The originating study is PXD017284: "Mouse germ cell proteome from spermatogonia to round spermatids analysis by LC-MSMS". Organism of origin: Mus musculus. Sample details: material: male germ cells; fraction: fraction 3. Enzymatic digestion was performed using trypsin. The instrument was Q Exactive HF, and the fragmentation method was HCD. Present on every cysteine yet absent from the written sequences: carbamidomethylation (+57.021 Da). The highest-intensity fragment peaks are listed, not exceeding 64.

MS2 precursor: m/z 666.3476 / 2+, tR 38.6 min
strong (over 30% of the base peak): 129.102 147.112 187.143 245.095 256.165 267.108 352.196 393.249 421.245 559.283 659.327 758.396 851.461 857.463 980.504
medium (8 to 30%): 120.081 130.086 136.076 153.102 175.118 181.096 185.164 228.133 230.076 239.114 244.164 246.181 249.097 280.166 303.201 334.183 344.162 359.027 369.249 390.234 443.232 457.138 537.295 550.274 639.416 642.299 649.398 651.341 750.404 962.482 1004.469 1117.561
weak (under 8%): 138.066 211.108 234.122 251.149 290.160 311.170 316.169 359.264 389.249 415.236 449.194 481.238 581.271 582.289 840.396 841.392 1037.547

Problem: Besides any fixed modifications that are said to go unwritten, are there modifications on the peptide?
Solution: No, none.

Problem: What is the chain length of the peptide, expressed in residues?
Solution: It has 12 residues.

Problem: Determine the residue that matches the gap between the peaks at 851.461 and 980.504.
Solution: The gap equals 129.043 and corresponds to glutamate (E), which has a residue mass of 129.043.

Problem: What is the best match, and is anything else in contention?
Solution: TLHETVNFSGVK 0.99

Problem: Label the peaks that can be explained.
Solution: immonium F (120.081) | y(1)-18 (129.102) | y(1)-17 (130.086) | y(1) (147.112) | a(2) (187.143) | y(2) (246.181) | y(3) (303.201) | b(3)-18 (334.183) | b(3) (352.196) | y(4) (390.234) | b(4) (481.238) | y(5) (537.295) | y(10)-18(2+) (550.274) | y(10)(2+) (559.283) | b(5) (582.289) | y(6) (651.341) | y(7) (750.404) | y(8) (851.461) | y(9)-18 (962.482) | y(9) (980.504) | y(10) (1117.561)

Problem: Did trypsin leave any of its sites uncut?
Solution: No missed cleavages.

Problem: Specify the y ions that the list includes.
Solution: y1, y2, y3, y4, y5, y6, y7, y8, y9 and y10.